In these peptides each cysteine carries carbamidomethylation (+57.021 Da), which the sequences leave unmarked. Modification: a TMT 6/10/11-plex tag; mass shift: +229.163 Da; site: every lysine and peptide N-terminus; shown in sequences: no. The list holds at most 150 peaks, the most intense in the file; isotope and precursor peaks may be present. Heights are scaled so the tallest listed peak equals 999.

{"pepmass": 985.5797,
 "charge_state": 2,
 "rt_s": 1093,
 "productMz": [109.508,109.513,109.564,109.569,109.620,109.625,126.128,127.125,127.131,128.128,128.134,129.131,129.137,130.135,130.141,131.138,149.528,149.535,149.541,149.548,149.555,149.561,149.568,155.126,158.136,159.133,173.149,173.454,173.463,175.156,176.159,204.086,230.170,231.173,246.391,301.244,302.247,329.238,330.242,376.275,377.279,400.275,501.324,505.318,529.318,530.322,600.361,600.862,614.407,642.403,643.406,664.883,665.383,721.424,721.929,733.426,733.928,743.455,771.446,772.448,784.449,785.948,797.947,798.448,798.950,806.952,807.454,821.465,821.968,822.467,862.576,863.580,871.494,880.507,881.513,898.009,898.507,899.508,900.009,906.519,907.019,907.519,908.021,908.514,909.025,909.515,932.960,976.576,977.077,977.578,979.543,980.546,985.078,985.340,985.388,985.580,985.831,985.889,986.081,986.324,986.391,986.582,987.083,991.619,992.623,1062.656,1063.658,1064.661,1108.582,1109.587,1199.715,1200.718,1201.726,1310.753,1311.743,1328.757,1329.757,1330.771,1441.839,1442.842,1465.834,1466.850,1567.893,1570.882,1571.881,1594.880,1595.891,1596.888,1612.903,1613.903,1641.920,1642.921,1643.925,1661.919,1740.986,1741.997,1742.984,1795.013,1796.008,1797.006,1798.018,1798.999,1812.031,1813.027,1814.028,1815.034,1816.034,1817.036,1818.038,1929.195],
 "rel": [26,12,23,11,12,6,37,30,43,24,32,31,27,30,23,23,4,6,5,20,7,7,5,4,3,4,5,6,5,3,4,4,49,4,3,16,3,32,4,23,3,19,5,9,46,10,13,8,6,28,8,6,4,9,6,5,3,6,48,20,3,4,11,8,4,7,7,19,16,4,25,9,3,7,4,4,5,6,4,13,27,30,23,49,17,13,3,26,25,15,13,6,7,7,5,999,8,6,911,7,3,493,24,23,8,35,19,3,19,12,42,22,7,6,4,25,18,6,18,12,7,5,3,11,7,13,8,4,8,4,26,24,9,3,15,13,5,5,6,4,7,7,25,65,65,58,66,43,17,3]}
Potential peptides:
  VAEIEHAEKEK, 99%
Calculated mass: 1969.1453 Da; Error: -0.2 ppm; Backbone bonds with an ion: 10 of 10; Precursor neutral mass: 1969.145 Da
Peaks accounted for:
376.275,y1
505.318,y2
862.576,y3
991.619,y4
1062.656,y5
1199.715,y6
600.361,y6^2+
1328.757,y7
664.883,y7^2+
1441.839,y8
721.424,y8^2+
1570.882,y9
785.948,y9^2+
1641.920,y10
821.465,y10^2+
329.238,b1
400.275,b2
529.318,b3
642.403,b4
771.446,b5
979.543,b7
1108.582,b8
1465.834,b9
733.426,b9^2+
1594.880,b10
797.947,b10^2+
1310.753,y7-H2O
301.244,a1
501.324,a3
614.407,a4
976.576,precursor-H2O^2+
985.580,precursor^2+
230.170,cleaved tag
126.128,tag reporter
127.125,tag reporter
127.131,tag reporter
128.128,tag reporter
128.134,tag reporter
129.131,tag reporter
129.137,tag reporter
130.135,tag reporter
130.141,tag reporter
131.138,tag reporter
231.173,cleaved tag isotope
302.247,a1 isotope
330.242,b1 isotope
377.279,y1 isotope
530.322,b3 isotope
600.862,y6^2+ isotope
643.406,b4 isotope
665.383,y7^2+ isotope
721.929,y8^2+ isotope
733.928,b9^2+ isotope
772.448,b5 isotope
798.448,b10^2+ isotope
798.950,b10^2+ 2nd isotope
821.968,y10^2+ isotope
822.467,y10^2+ 2nd isotope
863.580,y3 isotope
977.077,precursor-H2O^2+ isotope
977.578,precursor-H2O^2+ 2nd isotope
980.546,b7 isotope
986.081,precursor^2+ isotope
986.582,precursor^2+ 2nd isotope
987.083,precursor^2+ 3rd isotope
992.623,y4 isotope
1063.658,y5 isotope
1064.661,y5 2nd isotope
1109.587,b8 isotope
1200.718,y6 isotope
1201.726,y6 2nd isotope
1329.757,y7 isotope
1330.771,y7 2nd isotope
1442.842,y8 isotope
1466.850,b9 isotope
1571.881,y9 isotope
1595.891,b10 isotope
1596.888,b10 2nd isotope
1642.921,y10 isotope
1643.925,y10 2nd isotope

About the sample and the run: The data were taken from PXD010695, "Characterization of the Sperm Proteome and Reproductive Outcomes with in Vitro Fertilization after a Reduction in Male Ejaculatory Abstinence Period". Organism(s): Homo sapiens. Experimental condition: material: sperm from semen; clinical group: normal. The protease used was trypsin. MS2 spectra: HCD, acquired on Orbitrap Fusion.